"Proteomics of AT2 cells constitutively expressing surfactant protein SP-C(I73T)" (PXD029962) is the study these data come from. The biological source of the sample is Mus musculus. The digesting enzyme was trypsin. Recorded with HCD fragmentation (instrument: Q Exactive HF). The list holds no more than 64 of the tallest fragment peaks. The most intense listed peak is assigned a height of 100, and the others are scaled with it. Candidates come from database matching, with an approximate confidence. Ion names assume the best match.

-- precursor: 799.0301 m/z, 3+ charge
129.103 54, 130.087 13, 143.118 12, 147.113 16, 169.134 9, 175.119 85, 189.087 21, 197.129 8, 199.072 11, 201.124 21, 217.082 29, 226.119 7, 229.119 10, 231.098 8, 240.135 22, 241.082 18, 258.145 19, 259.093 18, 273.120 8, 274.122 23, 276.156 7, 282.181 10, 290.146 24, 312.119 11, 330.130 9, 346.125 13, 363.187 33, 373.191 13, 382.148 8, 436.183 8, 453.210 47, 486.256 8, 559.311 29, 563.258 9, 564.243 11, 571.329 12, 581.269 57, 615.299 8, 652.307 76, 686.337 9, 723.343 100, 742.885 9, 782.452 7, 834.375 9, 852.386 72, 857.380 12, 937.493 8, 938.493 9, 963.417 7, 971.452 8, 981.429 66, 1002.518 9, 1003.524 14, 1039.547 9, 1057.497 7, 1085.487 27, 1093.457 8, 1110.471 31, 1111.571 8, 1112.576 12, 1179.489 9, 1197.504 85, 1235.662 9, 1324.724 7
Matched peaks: 175.119: y(1) +R, 290.146: y(2) +D, 453.210: y(3) +Y, 581.269: y(4) +Q, 652.307: y(5) +A, 723.343: y(6) +A, 852.386: y(7) +E, 981.429: y(8) +E, 1110.471: y(9) +E, 1197.504: y(10) +S, 229.119: b(2) +VE, 486.256: b(4) +KE, 615.299: b(5) +E, 686.337: b(6) +A, 971.452: b(11), 1085.487: b(13) +GG, 273.120: y(2)-NH3, 436.183: y(3)-NH3, 563.258: y(4)-H2O, 564.243: y(4)-NH3, 834.375: y(7)-H2O, 963.417: y(8)-H2O, 1179.489: y(10)-H2O, 201.124: a(2), 1057.497: a(13), 189.087: int(SE-CO), 199.072: int(SE-H2O), 217.082: int(SE), 231.098: int(EE-CO), 240.135: int(EK-H2O), 241.082: int(EE-H2O), 258.145: int(EK), 259.093: int(EE), 312.119: int(EEA-H2O), 330.130: int(EEA), 346.125: int(SEE)
Hits:
1. VEKEEAGGGGGGGISEEEAAQYDR 99%
Chemical formula: C97H151N29O42
Monoisotopic mass: 2394.0571 Da
Share of listed intensity explained: 72%
Backbone bonds with an ion: 16 of 23
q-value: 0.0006
Source protein: SUMO-activating enzyme subunit 1 (Sae1, Q9R1T2)
Residues: 2-25
Order not fixed by the main ion series: V1-E2, K3-E4